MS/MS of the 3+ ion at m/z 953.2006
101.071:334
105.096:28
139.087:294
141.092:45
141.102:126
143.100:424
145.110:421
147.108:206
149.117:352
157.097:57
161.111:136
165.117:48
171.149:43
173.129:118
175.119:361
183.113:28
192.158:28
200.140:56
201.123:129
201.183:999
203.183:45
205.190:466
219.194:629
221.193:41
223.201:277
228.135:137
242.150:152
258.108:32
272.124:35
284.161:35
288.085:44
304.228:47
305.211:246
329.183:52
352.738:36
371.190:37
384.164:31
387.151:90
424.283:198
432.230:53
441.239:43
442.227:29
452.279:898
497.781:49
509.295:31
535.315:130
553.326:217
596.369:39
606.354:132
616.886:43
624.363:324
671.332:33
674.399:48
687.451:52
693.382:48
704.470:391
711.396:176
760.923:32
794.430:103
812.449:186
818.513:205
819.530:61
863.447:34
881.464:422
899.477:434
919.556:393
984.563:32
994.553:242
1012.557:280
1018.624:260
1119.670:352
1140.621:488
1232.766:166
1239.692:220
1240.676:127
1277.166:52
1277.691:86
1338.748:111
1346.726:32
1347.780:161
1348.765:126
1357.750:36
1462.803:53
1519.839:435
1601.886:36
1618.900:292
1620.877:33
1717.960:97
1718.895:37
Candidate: (itraq8)-FTASTSIQVVGDDLTVTNPK(itraq8)R
Probability correct: 0.99
PTMs: an iTRAQ 8-plex tag on the N-terminus and an iTRAQ 8-plex tag on K20; Elemental formula: C111[13C]14H209N33[15N]2O40; Monoisotopic mass: 2856.5806 Da; Precursor mass error: -0.2 ppm; Intensity explained: 63%; Bonds covered: 19 of 20; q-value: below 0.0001
Peaks accounted for: 101.071 [immonium Q]; 157.097 [int(VG)]; 173.129 [int(SI-CO)]; 175.119 [y1]; 183.113 [int(SI-H2O)]; 200.140 [int(QV-CO)]; 201.123 [int(SI)]; 228.135 [int(QV)]; 242.150 [int(IQ)]; 272.124 [int(VGD)]; 305.211 [tag ion]; 329.183 [int(SIQ)]; 352.738 [y3++]; 371.190 [int(VVGD)]; 387.151 [int(VGDD)]; 424.283 [a1]; 452.279 [b1]; 535.315 [b2-H2O]; 553.326 [b2]; 596.369 [a3]; 606.354 [b3-H2O]; 616.886 [y8++]; 624.363 [b3]; 674.399 [y9++]; 687.451 [y3-NH3]; 693.382 [b4-H2O]; 704.470 [y3]; 711.396 [b4]; 794.430 [b5-H2O]; 812.449 [b5]; 818.513 [y4]; 881.464 [b6-H2O]; 899.477 [b6]; 919.556 [y5]; 984.563 [a7]; 994.553 [b7-H2O]; 1012.557 [b7]; 1018.624 [y6]; 1119.670 [y7]; 1140.621 [b8]; 1232.766 [y8]; 1239.692 [b9]; 1338.748 [b10]; 1347.780 [y9]; 1462.803 [y10]; 1519.839 [y11]; 1601.886 [y12-NH3]; 1618.900 [y12]; 1717.960 [y13]

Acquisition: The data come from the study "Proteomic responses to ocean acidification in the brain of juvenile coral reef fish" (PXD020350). The sample originates from Acanthochromis polyacanthus. Experimental condition: material: whole brain; time: juvenile, 5 weeks old; extract: protein, tryptic peptides, SCX fractionated; mixed channels: control and elevated CO2 (short-term, long-term, inter-generational) for sensitive and tolerant parental phenotypes. Peptides were produced with trypsin as the protease. The instrument in this experiment was Q Exactive HF.